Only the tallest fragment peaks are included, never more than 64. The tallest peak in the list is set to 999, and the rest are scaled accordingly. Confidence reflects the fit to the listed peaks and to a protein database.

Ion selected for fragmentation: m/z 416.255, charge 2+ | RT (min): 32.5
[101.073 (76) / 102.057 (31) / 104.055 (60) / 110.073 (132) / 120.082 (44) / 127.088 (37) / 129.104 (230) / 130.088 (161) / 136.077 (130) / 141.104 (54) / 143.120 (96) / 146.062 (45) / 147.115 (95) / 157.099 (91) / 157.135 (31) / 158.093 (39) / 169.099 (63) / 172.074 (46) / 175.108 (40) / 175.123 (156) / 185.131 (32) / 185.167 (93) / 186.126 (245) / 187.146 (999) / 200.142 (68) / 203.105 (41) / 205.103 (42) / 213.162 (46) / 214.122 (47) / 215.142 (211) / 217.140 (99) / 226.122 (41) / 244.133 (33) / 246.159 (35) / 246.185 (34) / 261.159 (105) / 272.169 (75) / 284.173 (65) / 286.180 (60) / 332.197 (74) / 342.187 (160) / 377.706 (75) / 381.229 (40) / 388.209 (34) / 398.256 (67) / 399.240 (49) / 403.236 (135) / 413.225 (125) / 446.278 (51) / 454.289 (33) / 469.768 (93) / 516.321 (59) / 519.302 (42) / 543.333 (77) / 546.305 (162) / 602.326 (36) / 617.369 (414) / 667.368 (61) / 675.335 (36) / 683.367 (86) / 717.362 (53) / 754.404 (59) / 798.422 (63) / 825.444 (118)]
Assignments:
147.115	y1 +K
261.159	y2 +N
332.197	y3 +A
403.236	y4 +A
516.321	y5 +L
617.369	y6 +T
215.142	b2 +TI
129.104	y1-H2O
130.088	y1-NH3
244.133	y2-NH3
187.146	a2
286.180	int. TLA
Proposed peptide: TITLAANK
ID confidence: secure, 99%
Alternatives: n/a
Mods: none; Formula: C36H66N10O12; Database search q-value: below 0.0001; Protein: Cytidylate kinase (cmk, A0AB35G0M4)

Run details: Recorded for this sample: material: bacterial cells; medium: meat simulation medium; time: exponential growth phase. Digestion protease: trypsin. Instrument = Q Exactive HF-X; fragmentation = HCD.